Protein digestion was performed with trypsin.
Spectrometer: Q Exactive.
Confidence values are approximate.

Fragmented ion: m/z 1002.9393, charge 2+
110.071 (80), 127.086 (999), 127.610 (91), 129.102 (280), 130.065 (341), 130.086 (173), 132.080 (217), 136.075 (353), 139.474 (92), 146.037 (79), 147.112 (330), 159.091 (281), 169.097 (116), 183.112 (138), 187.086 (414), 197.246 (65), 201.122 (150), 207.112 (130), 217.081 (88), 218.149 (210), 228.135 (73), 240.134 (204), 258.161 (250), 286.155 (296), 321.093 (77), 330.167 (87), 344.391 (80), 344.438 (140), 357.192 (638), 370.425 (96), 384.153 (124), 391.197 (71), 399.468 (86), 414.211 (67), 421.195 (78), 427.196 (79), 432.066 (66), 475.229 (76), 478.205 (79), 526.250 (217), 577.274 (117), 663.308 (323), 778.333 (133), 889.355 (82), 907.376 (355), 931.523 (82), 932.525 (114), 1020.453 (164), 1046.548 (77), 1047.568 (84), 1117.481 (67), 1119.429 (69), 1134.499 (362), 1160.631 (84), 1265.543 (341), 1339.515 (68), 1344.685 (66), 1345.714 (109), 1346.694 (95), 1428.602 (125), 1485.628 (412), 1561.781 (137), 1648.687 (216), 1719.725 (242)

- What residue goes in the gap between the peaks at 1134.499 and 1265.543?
  The two peaks differ by 131.044; this matches methionine (M), residue mass 131.040.

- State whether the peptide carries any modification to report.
  No, none to report.

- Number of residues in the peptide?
  16 residues long.

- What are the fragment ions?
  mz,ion
147.112,y1+
526.250,y4+
663.308,y5+
778.333,y6+
907.376,y7+
1020.453,y8+
1134.499,y9+
1265.543,y10+
1428.602,y11+
1485.628,y12+
1648.687,y13+
1719.725,y14+
286.155,b2+
357.192,b3+
577.274,b5+
129.102,y1-H2O+
130.086,y1-NH3+
1117.481,y9-NH3+
258.161,a2+
217.081,int. SE
228.135,int. NI
384.153,int. YGY
478.205,int. WAYG
110.071,H immonium
136.075,Y immonium
159.091,W immonium

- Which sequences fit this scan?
  - VWAYGYMNIEDHSEYK (prob. 99%)

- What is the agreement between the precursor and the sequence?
  Against the calculated m/z of 1002.9435, the error is -4.1 ppm.

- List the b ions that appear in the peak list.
  b2, b3 and b5.

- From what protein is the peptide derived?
  DNA polymerase (2, P03680, Bacillus phage), residues 24 to 39.

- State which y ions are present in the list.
  y1, y4, y5, y6, y7, y8, y9, y10, y11, y12, y13 and y14.